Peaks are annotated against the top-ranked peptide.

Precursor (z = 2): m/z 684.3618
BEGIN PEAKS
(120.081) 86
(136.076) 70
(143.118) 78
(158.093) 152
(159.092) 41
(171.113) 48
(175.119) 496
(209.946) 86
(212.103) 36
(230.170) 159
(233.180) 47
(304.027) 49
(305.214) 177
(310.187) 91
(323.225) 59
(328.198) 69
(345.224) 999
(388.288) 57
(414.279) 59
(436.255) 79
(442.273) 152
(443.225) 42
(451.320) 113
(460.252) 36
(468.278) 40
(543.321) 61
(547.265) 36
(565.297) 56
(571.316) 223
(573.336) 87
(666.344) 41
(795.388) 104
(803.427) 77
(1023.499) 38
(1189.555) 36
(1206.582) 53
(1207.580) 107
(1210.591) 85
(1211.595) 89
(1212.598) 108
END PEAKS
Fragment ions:
143.118 int(GL-28)
158.093 y1-17
171.113 int(GL)
175.119 y1
305.214 tag ion
328.198 y3-17
345.224 y3
436.255 b1
443.225 y4-17
460.252 y4
565.297 b2
573.336 y5
666.344 b3
795.388 b4
803.427 y7
1023.499 b6
Rank 1: [TMTpro]-METELDGLR
Est. probability: 99%
Mods: a TMTpro tag on the N-terminus | Elemental formula: C51[13C]7H99N13[15N]2O20S | Explained intensity: 57% | Backbone bonds with an ion: 7 of 8 | Source protein: 3-hydroxyanthranilate 3,4-dioxygenase (Haao, P46953) | Protein positions: 109-117

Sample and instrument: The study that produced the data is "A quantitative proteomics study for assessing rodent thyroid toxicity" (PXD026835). The sample derives from Rattus norvegicus. Male Wistar rats were fed the direct thyroid toxicant propylthiouracil or the indirect toxicant phenytoin at two doses for 2 or 4 weeks, or 4 weeks plus 2 weeks recovery, with vehicle-diet controls, to study thyroid toxicity by multi-omics. Liver and thyroid proteomes were measured in TMTpro 16-plex mixes, each combining treatment groups, controls and a pooled reference. The runs here are the two fractions of one liver TMT mix. Experimental condition: strain: Wistar (RjHan:WI), male; material: liver; fraction: 1. Digestion: trypsin. Recorded with HCD fragmentation (instrument: Q Exactive HF).